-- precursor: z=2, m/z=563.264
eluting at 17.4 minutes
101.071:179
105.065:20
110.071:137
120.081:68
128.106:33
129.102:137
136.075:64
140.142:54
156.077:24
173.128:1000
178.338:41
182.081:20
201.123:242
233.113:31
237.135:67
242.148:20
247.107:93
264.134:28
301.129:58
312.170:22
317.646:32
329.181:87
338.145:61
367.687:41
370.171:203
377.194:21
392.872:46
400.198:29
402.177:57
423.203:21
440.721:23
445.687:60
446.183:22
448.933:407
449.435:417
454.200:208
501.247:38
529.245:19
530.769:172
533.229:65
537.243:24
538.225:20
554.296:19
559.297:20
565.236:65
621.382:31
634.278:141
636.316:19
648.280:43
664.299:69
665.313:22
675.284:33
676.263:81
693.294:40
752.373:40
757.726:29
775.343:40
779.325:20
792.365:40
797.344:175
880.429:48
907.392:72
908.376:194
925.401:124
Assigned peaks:
101.07 immonium Q
110.07 immonium H
136.08 immonium Y
173.13 a2
201.12 b2
233.11 y2
237.14 int. HV
242.15 int. IQ
301.13 int. YH
317.65 y5^2
329.18 b3
370.17 y3
400.20 int. YHV
402.18 int. TYH
454.20 y7-H2O^2
501.25 int. TYHV
533.23 y4
565.24 int. YTYH
634.28 y5
779.33 y6-H2O
797.34 y6
907.39 y7-H2O
908.38 y7-NH3
925.40 y7
Assignment: SIQYTYHVD
Match confidence: 0.99
Modified residues: none
Chemical formula: C51H72N12O17
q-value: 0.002
Organism: Homo sapiens
Neutral mass: 1124.513 Da
Termini: one end was not made by the enzyme

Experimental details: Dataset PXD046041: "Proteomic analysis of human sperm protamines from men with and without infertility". The sample material stems from Homo sapiens. Sample details: material: sperm; extract: acid-extracted protamines, gel bands of protamine 1 and 2. The proteins were cleaved with chymotrypsin. The instrument used was Orbitrap Fusion Lumos.